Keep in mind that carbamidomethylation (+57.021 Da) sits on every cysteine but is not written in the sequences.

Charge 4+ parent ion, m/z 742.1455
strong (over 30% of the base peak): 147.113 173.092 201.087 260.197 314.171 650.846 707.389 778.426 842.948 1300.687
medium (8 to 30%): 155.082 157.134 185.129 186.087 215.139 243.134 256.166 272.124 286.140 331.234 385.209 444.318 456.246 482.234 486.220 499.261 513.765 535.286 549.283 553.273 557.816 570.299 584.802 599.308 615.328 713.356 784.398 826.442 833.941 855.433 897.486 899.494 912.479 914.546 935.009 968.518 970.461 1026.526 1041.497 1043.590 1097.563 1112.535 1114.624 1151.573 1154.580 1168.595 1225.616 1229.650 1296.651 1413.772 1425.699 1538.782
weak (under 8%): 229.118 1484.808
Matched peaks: 147.11 -> y1, 157.13 -> internal AL-CO, 173.09 -> a2, 185.13 -> internal AL, 186.09 -> internal GQ, 201.09 -> b2, 215.14 -> internal EI-CO, 229.12 -> internal ID, 243.13 -> internal EI, 256.17 -> internal AAL, 260.20 -> y2, 272.12 -> internal EAA, 286.14 -> internal IDG, 314.17 -> b3, 331.23 -> y3, 385.21 -> internal AALE, 444.32 -> y4, 486.22 -> b5, 513.77 -> b10(2+), 549.28 -> b11(2+), 557.82 -> y10(2+), 584.80 -> b12(2+), 599.31 -> b6, 615.33 -> y11(2+), 650.85 -> y12(2+), 707.39 -> y13(2+), 778.43 -> y15(2+), 833.94 -> y16-H2O(2+), 842.95 -> y16(2+), 899.49 -> y17(2+), 912.48 -> b9, 914.55 -> y8, 935.01 -> y18(2+), 1026.53 -> b10, 1043.59 -> y9, 1097.56 -> b11, 1114.62 -> y10, 1151.57 -> b12-NH3, 1168.60 -> b12, 1229.65 -> y11, 1300.69 -> y12, 1413.77 -> y13, 1484.81 -> y14
Peptide: AEIDGLKGQNAALEAAIADAEQRGELAIK (confident)
Mass error: +0.4 ppm
Bonds covered: 21 of 28
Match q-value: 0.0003
Precursor neutral mass: 2964.553 Da
Order taken from the database: A1-E2, D4-G5, K7-Q9, Q22-E25

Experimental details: Taxon: Equus caballus. For digestion, trypsin was used. The peptide ions were fragmented by HCD.